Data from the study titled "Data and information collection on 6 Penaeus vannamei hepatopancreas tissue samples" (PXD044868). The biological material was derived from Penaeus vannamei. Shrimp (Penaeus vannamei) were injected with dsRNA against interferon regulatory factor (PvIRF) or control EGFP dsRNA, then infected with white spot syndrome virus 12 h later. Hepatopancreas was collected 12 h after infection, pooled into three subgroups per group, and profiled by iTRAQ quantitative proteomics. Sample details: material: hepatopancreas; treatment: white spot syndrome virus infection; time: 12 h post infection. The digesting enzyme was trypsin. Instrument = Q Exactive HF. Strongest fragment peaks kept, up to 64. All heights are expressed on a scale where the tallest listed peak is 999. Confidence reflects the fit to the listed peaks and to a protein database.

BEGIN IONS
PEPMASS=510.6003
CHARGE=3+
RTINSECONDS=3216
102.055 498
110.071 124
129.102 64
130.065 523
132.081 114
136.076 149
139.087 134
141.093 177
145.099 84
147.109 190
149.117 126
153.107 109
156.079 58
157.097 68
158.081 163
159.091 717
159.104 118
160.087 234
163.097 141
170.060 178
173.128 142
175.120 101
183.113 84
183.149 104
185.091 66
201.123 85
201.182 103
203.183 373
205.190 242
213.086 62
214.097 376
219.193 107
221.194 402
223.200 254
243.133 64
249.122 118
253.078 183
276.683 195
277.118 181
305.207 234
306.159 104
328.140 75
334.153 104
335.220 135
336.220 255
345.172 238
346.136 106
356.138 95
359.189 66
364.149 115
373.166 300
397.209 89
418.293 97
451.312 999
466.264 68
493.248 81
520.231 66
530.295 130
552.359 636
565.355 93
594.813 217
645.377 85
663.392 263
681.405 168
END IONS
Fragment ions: 451.312 y1, 159.091 imm(W), 552.359 y2, 102.055 imm(E), 373.166 b2, 663.392 y3-H2O, 345.172 a2, 305.207 intact tag, 276.683 y2++, 681.405 y3, 364.149 int FES, 346.136 int FES-H2O, 520.231 b3
Top hit: WWFESLETK(itraq8), probability 98%
Modifications: an iTRAQ 8-plex tag on K9 | Calculated monoisotopic mass: 1528.7869 Da | Intensity explained: 38% | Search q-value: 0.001 | Observed mass: 1528.779 Da | Stretches of unproven order: E4-L6